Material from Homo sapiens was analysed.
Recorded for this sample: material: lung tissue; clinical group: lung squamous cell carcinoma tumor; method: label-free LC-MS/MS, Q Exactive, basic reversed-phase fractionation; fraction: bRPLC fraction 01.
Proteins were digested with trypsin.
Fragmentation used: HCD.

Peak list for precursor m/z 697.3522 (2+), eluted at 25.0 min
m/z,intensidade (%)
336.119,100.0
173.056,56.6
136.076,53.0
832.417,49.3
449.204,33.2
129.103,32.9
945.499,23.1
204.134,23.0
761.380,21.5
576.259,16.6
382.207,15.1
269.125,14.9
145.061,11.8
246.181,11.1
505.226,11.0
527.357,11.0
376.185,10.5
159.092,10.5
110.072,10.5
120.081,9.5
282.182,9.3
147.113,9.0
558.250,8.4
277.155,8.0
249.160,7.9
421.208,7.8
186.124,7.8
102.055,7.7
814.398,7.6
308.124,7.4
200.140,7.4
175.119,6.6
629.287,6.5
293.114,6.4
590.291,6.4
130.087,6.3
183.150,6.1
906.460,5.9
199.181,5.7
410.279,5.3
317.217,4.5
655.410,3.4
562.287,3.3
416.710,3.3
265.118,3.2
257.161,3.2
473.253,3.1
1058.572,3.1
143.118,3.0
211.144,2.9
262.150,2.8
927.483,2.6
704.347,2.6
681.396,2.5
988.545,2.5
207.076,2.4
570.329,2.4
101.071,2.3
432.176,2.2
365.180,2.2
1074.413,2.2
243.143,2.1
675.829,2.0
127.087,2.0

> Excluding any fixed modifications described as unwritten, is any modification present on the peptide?
Reportable modification: yes; carbamylation on the N-terminus.

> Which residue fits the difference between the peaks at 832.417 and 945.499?
The spacing of 113.082 matches leucine or isoleucine (L/I), whose residue mass is 113.084.

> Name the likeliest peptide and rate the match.
(carb)-EYLIAGKAEGDGK, 0.99

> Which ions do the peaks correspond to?
102.055	immonium E
129.103	y(1)-H2O
130.087	y(1)-NH3
136.076	immonium Y
145.061	a(1)
147.113	y(1)
173.056	b(1)
186.124	y(2)-H2O
200.140	int(KA)
204.134	y(2)
249.160	int(YL-CO)
257.161	int(AGK)
277.155	int(YL)
308.124	a(2)
336.119	b(2)
376.185	y(4)
416.710	y(9)^2
421.208	a(3)
449.204	b(3)
473.253	y(10)^2
505.226	y(5)
558.250	y(6)-H2O
562.287	b(4)
576.259	y(6)
761.380	y(8)
814.398	y(9)-H2O
832.417	y(9)
927.483	y(10)-H2O
945.499	y(10)

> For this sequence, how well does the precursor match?
Calc. m/z 697.3515, error +1.0 ppm.

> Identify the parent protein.
Metalloproteinase inhibitor 2 (TIMP2, P16035), residues 109 to 121.

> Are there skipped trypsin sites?
Yes, 1; the enzyme did not cut after K7.